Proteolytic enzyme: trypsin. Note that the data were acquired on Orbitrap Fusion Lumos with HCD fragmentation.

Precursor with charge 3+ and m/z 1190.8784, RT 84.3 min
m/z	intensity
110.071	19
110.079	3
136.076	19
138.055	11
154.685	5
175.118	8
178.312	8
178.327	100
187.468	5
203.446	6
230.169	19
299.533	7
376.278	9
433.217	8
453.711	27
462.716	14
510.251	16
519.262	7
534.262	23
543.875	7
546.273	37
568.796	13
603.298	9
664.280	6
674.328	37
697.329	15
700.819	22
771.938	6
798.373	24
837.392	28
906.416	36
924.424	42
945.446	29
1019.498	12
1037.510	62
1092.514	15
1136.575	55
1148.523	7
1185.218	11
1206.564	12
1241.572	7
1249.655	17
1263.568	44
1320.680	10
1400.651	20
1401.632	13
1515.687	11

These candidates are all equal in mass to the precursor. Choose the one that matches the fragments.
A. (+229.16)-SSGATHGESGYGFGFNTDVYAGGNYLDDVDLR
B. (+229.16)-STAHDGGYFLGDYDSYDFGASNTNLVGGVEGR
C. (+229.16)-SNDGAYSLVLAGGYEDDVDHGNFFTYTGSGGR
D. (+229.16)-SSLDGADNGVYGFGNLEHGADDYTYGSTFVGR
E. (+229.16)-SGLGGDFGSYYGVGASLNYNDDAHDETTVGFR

Which one? C, (+229.16)-SNDGAYSLVLAGGYEDDVDHGNFFTYTGSGGR.

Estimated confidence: 0.99
Assignments:
imm(H)	110.071
imm(Y)	136.076
y(1)	175.118
intact tag	230.169
y(5)	433.217
y(6)	534.262
b(3)	546.273
b(4)	603.298
b(5)	674.328
y(7)	697.329
y(13)²⁺	700.819
y(8)	798.373
b(6)	837.392
b(7)-H2O	906.416
b(7)	924.424
y(9)	945.446
b(8)-H2O	1019.498
b(8)	1037.510
y(10)	1092.514
b(9)	1136.575
prec-NH3³⁺	1185.218
y(11)	1206.564
b(10)	1249.655
y(12)	1263.568
b(11)	1320.680
y(13)	1400.651
y(14)	1515.687